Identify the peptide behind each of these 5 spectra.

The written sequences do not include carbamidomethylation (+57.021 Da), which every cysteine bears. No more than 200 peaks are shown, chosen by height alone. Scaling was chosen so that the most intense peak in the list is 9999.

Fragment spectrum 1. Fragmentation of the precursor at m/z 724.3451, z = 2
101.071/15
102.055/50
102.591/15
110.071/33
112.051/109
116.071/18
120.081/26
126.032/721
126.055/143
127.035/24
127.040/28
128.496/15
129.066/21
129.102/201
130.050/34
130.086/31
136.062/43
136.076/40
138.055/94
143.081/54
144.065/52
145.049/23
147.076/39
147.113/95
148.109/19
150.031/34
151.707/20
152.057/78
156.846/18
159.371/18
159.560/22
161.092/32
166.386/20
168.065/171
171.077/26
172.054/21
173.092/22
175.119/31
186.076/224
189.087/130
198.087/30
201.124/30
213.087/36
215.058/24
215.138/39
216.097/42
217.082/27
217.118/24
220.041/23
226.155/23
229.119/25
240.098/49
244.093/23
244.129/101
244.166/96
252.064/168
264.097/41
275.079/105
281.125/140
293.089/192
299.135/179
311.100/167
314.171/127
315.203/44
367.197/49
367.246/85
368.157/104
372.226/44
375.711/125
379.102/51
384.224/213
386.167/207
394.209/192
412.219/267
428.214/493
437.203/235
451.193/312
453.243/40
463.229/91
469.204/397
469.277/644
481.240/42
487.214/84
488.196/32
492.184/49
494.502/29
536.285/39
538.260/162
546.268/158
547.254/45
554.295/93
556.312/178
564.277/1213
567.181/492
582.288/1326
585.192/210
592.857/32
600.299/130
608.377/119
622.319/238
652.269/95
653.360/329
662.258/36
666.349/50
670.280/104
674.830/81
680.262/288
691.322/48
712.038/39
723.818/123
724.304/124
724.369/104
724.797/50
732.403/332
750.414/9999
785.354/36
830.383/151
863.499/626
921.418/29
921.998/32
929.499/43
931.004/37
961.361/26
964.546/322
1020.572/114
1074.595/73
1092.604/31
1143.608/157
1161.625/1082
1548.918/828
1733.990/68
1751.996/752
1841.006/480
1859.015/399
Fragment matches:
* 147.113 = y1
* 315.203 = y3
* 372.226 = y4
* 469.277 = y5
* 556.312 = y6
* 653.360 = y7
* 750.414 = y8
* 375.711 = y8++
* 863.499 = y9
* 964.546 = y10
* 1092.604 = y11
* 189.087 = b2
* 585.192 = b5
* 129.102 = y1-H2O
* 130.086 = y1-NH3
* 201.124 = y2-NH3
* 732.403 = y8-H2O
* 367.197 = y8-NH3++
* 1074.595 = y11-H2O
* 1161.625 = y12-H3PO4
* 171.077 = b2-H2O
* 386.167 = b4-H3PO4
* 487.214 = b5-H3PO4
* 567.181 = b5-H2O
* 600.299 = b6-H3PO4
* 680.262 = b6-H2O
* 161.092 = a2
* 215.138 = internal TI
* 101.071 = imm(Q)
Call: TSS[Phospho]QTIPPSPGPAK
Probability: 0.98
Also possible: -

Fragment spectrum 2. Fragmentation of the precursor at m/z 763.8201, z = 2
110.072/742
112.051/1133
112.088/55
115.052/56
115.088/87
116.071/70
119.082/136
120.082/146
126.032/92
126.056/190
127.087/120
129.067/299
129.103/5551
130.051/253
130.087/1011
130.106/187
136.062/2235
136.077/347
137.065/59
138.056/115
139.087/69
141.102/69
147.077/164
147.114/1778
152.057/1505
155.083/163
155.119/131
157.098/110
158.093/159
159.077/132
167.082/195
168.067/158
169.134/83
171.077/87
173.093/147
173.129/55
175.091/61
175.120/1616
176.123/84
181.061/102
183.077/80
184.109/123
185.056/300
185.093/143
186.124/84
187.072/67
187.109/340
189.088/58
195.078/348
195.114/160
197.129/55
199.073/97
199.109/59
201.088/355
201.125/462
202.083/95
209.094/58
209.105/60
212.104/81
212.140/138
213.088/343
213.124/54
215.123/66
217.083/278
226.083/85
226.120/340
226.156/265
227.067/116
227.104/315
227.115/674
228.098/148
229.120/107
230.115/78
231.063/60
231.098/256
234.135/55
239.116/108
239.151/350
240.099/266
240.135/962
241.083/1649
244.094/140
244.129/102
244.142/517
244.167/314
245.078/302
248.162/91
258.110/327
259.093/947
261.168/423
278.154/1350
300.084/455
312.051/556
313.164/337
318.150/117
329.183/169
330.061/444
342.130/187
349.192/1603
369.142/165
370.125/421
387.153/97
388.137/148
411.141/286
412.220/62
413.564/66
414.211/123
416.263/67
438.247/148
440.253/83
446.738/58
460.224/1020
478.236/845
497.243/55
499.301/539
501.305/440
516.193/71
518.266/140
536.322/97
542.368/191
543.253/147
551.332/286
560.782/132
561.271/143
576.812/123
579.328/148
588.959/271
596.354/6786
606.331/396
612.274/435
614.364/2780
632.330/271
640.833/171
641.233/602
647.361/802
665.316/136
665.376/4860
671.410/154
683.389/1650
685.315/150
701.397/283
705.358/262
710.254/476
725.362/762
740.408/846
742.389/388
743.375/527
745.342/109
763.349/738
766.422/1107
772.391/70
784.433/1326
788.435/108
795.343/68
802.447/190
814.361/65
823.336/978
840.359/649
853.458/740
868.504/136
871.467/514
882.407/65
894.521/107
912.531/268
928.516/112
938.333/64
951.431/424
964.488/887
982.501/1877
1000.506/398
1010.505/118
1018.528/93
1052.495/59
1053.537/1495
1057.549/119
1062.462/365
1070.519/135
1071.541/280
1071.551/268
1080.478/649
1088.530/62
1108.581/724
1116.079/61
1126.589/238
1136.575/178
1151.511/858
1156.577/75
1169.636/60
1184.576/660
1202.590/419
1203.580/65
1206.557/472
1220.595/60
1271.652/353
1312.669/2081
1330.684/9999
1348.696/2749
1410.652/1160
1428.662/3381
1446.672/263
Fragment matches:
* 147.114 = y1
* 278.154 = y2
* 349.192 = y3
* 478.236 = y4
* 606.331 = y5
* 244.142 = b2
* 411.141 = b3
* 641.233 = b5
* 129.103 = y1-H2O
* 130.087 = y1-NH3
* 460.224 = y4-H2O
* 788.435 = y7-H3PO4
* 1018.528 = y9-H3PO4
* 227.115 = b2-NH3
* 313.164 = b3-H3PO4
* 414.211 = b4-H3PO4
* 543.253 = b5-H3PO4
* 710.254 = b6-H3PO4
* 823.336 = b7-H3PO4
* 951.431 = b8-H3PO4
* 1080.478 = b9-H3PO4
* 1151.511 = b10-H3PO4
* 112.088 = imm(R-NH3)
* 130.106 = y1-H2O isotope
Call: SRS[Phospho]TES[Phospho]IKEAMK
Probability: 0.85
Also possible: -

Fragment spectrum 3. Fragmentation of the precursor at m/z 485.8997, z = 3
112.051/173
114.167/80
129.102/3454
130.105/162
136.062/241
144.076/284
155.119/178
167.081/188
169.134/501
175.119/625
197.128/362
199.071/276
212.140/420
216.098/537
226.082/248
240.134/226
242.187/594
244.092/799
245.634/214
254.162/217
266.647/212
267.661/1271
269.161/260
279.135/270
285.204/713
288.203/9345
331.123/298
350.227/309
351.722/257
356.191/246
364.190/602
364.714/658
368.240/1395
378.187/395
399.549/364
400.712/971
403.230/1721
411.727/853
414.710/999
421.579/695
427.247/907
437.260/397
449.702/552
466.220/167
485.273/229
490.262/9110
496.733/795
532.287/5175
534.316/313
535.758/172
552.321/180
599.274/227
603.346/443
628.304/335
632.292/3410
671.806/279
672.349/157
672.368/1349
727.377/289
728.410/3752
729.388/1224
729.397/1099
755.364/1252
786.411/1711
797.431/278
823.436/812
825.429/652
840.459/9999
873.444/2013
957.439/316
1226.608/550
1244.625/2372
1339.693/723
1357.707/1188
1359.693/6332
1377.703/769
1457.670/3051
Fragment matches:
* 175.119 = y1
* 288.203 = y2
* 403.230 = y3
* 490.262 = y4
* 245.634 = y4++
* 603.346 = y5
* 671.806 = y12++
* 242.187 = b2
* 672.368 = y6-H3PO4
* 729.388 = y7-H3PO4
* 786.411 = y8-H3PO4
* 873.444 = y9-H3PO4
* 1244.625 = y12-H3PO4
* 755.364 = b8-H3PO4
* 378.187 = b8-H3PO4++
* 535.758 = b11-H3PO4++
* 331.123 = internal NES
Call: LKNESGGS[Phospho]LSDIR
Probability: 0.99
Also possible: -

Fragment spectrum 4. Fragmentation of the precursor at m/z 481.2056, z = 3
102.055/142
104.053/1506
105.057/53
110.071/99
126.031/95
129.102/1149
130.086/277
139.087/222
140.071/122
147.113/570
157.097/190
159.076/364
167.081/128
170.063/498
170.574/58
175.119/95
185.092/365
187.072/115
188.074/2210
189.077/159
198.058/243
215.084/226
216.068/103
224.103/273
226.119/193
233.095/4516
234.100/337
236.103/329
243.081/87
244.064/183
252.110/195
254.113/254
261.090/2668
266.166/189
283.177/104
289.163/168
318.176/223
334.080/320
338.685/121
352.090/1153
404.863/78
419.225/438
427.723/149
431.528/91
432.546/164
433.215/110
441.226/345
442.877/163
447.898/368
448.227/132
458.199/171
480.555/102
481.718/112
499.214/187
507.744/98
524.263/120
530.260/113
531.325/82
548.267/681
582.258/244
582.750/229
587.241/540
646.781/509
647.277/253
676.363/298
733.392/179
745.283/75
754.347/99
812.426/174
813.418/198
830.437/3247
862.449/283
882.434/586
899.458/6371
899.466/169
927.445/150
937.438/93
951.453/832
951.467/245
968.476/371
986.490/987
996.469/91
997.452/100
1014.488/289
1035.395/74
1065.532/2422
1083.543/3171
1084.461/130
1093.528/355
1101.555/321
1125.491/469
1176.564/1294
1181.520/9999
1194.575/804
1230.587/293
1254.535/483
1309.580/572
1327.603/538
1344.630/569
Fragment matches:
* 147.113 = y1
* 318.176 = y3
* 419.225 = y4
* 548.267 = y5
* 676.363 = y6
* 338.685 = y6++
* 830.437 = y8
* 1084.461 = y10
* 1181.520 = y11
* 261.090 = b2
* 129.102 = y1-H2O
* 130.086 = y1-NH3
* 530.260 = y5-H2O
* 812.426 = y8-H2O
* 813.418 = y8-NH3
* 899.458 = y9-H3PO4
* 986.490 = y10-H3PO4
* 1083.543 = y11-H3PO4
* 582.258 = y11-H2O++
* 582.750 = y11-NH3++
* 646.781 = y12-H2O++
* 243.081 = b2-H2O
* 233.095 = a2
* 157.097 = internal PS-CO
* 159.076 = internal TG
* 167.081 = internal PS-H2O
* 185.092 = internal PS
* 283.177 = internal PGK
* 334.080 = internal PSS[Phospho]-H2O
* 352.090 = internal PSS[Phospho]
* 102.055 = imm(E)
* 104.053 = imm(M)
* 105.057 = imm(M) isotope
* 234.100 = a2 isotope
Call: MEPSS[Phospho]PGKETGNK
Probability: 0.95
Also possible: -

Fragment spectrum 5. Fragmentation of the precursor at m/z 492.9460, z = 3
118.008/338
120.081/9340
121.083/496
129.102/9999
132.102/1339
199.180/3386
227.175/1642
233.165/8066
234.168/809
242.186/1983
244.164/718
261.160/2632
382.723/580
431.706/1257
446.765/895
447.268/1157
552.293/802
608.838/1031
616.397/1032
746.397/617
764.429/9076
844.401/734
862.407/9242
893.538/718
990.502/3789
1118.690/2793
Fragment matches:
* 244.164 = y2
* 862.407 = y8
* 431.706 = y8++
* 990.502 = y9
* 552.293 = y10++
* 608.838 = y11++
* 261.160 = b2
* 129.102 = y1-H2O
* 764.429 = y8-H3PO4
* 844.401 = y8-H2O
* 382.723 = y8-H3PO4++
* 446.765 = y9-H3PO4++
* 1118.690 = y11-H3PO4
* 616.397 = y12-H3PO4++
* 233.165 = a2
* 199.180 = internal LI-CO
* 227.175 = internal LI
* 242.186 = internal LK
* 120.081 = imm(F)
* 121.083 = imm(F) isotope
* 234.168 = a2 isotope
Call: FLILKPTGPVS[Phospho]PK
Probability: 0.90
Also possible: FLILKPT[Phospho]GPVSPK (prob. 0.10)
Too few site-determining ions to place the modification firmly.

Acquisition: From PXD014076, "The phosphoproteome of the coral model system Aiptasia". The specimen is from Exaiptasia diaphana. The proteins were cleaved with trypsin. Multiply charged fragments may be listed at their singly charged m/z, since the data were charge-deconvoluted.